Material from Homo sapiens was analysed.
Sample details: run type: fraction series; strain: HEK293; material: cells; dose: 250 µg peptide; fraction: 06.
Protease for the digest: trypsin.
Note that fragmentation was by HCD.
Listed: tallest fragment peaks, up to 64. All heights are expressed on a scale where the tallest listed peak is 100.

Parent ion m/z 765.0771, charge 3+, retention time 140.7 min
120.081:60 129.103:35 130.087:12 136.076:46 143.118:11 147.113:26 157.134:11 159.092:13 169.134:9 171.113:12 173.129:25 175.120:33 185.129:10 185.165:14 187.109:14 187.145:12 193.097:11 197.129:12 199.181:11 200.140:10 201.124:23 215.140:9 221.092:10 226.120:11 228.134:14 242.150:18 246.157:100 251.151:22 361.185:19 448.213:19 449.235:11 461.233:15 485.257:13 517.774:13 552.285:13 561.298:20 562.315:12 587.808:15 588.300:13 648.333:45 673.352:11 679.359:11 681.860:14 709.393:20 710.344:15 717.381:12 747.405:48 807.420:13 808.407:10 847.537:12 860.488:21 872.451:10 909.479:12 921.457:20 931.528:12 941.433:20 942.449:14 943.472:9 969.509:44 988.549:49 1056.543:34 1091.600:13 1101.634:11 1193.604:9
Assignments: 175.120 = y1 +R | 246.157 = y2 +A | 361.185 = y3 +N[+0.9840] | 448.213 = y4 +S | 561.298 = y5 +L | 648.333 = y6 +S | 747.405 = y7 +V | 860.488 = y8 +L | 931.528 = y9 +A | 988.549 = y10 +G | 1101.634 = y11 +L | 251.151 = b2 +LH | 679.359 = b8 | 807.420 = b9 +Q | 921.457 = b10 +N | 461.233 = b10++ | 517.774 = b11++ +L | 681.860 = b15++ | 717.381 = b16++ +A | 552.285 = b12-H2O++ | 587.808 = b13-H2O++ | 588.300 = b13-NH3++ | 673.352 = b15-NH3++ | 143.118 = LG-CO internal | 157.134 = AL-CO internal | 171.113 = LG internal | 173.129 = LS-CO internal | 185.129 = AL internal | 187.109 = SV internal | 200.140 = NL-CO internal | 201.124 = LS internal | 228.134 = NL internal | 242.150 = ALG internal
Possible peptides:
#1 LHGSVGGAQNLSALGALVSLSN[+0.9840]AR (prob. 0.99)
PTMs: deamidation on N22
Formula: C97H165N31O33
Theoretical neutral mass: 2292.2186 Da
Mass error: -4.0 ppm
Cleavages seen: 16 of 23
Protein match: Proline-, glutamic acid- and leucine-rich protein 1 (PELP1, Q8IZL8)
Residues: 75-98
Organism: Homo sapiens
Neutral mass: 2292.209 Da
Stretches of unproven order: L1-H2, G3-A8, S12-A13